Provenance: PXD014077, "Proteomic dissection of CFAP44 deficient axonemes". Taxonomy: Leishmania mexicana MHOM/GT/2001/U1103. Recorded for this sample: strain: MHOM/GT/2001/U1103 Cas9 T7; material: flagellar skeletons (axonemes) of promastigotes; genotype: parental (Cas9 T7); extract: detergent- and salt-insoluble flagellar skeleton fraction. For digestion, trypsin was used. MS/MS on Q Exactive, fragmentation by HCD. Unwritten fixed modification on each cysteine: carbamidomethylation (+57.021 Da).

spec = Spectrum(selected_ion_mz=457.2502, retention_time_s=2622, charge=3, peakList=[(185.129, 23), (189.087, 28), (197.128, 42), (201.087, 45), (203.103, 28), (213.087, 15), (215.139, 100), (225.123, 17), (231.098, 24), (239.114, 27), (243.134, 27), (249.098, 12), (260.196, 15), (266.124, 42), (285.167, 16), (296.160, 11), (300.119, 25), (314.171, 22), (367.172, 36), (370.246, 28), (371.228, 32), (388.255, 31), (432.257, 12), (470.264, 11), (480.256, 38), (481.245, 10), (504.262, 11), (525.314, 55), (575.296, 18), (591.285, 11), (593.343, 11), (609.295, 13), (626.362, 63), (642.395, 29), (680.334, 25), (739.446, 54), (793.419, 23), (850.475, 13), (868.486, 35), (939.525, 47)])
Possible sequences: {"STELAELTHQLK": "99%"}
Molecular formula: C59H100N16O21; Backbone bonds with an ion: 8 of 11; Protein: Uncharacterized protein (LMXM_07_0960, E9ALB3); Position in protein: 259-270; Precursor neutral mass: 1368.729 Da; Order not shown by the fragments: S1-T2, E3-L4, L11-K12
Ions assigned: 626.362 -> y5, 525.314 -> y4, 739.446 -> y6, 939.525 -> y8, 480.256 -> internal LTHQ, 367.172 -> internal THQ, 868.486 -> y7, 371.228 -> y3-NH3, 388.255 -> y3, 370.246 -> y3-H2O, 189.087 -> b2, 300.119 -> b3-H2O, 314.171 -> internal ELA, 260.196 -> y2, 850.475 -> y7-H2O, 470.264 -> y8++, 296.160 -> internal ELA-H2O